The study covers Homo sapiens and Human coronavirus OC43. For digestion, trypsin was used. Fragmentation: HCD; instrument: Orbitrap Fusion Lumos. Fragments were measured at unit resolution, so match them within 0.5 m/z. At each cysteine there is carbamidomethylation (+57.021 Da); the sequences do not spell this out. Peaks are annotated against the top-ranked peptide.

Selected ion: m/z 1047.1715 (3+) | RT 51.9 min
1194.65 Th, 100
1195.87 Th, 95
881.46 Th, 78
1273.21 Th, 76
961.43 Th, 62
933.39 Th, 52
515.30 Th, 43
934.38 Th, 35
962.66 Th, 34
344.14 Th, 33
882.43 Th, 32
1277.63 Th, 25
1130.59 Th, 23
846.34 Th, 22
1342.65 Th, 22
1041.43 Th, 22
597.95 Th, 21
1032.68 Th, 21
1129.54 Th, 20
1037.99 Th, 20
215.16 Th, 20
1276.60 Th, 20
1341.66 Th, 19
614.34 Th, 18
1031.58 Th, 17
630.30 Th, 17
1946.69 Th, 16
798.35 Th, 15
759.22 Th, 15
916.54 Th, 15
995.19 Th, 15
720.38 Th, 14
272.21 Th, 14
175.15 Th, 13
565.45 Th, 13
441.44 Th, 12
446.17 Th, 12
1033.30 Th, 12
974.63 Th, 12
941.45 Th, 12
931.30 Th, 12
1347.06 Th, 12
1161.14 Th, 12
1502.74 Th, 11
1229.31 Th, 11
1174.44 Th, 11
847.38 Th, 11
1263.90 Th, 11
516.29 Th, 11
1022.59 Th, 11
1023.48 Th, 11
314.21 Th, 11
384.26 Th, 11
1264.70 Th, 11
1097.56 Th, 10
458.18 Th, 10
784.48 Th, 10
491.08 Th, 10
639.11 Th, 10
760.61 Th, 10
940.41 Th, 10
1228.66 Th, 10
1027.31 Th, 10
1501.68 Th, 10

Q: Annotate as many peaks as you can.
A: 175.15 -> y1; 458.18 -> y4; 515.30 -> y5; 614.34 -> y6; 784.48 -> y8; 881.46 -> y9; 441.44 -> y9^2; 1097.56 -> y11; 1194.65 -> y12; 597.95 -> y12^2; 1341.66 -> y13; 1501.68 -> y14; 384.26 -> b3; 798.35 -> b7; 961.43 -> b8; 1129.54 -> b10; 565.45 -> b10^2; 1276.60 -> b11; 639.11 -> b11^2; 1263.90 -> b22^2; 344.14 -> y3-17; 1032.68 -> y19-18^2; 1277.63 -> y23-18^2; 516.29 -> y5 13C; 882.43 -> y9 13C

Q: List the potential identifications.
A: RINPSETYPAFCTTCFPSEPGLVGPSVR - near certain

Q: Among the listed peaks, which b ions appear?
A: b3, b7, b8, b10, b11 and b22.

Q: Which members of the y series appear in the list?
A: y1, y4, y5, y6, y8, y9, y11, y12, y13 and y14.